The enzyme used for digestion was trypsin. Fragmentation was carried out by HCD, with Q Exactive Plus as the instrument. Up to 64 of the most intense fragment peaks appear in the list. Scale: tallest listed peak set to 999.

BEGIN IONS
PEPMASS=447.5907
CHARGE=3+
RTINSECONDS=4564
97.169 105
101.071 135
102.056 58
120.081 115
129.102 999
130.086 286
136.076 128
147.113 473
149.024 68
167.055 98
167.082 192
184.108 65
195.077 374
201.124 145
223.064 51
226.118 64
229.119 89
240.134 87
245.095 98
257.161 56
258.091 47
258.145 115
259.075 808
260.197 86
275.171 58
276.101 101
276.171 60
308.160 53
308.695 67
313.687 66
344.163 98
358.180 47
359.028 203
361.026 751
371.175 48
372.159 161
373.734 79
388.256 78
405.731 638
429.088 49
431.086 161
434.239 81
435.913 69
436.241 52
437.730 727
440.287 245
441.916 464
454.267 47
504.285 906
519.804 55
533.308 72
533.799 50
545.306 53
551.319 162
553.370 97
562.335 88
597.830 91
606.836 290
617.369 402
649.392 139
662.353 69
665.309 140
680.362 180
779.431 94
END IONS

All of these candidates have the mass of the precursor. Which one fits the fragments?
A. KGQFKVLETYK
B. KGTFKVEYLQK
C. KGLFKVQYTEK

The answer is B.

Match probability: 0.99
Peak annotations:
  101.071 imm. Q
  102.056 imm. E
  120.081 imm. F
  129.102 y1-H2O
  130.086 y1-NH3
  136.076 imm. Y
  147.113 y1
  257.161 y2-H2O
  258.145 y2-NH3
  275.171 y2
  388.256 y3
  434.239 b4
  441.916 p-NH3+++
  454.267 y7++
  504.285 int. FKVE
  533.308 y4-H2O
  533.799 b9++
  545.306 b5-NH3
  551.319 y4
  562.335 b5
  597.830 b10++
  606.836 y10++
  662.353 y5-H2O
  680.362 y5
  779.431 y6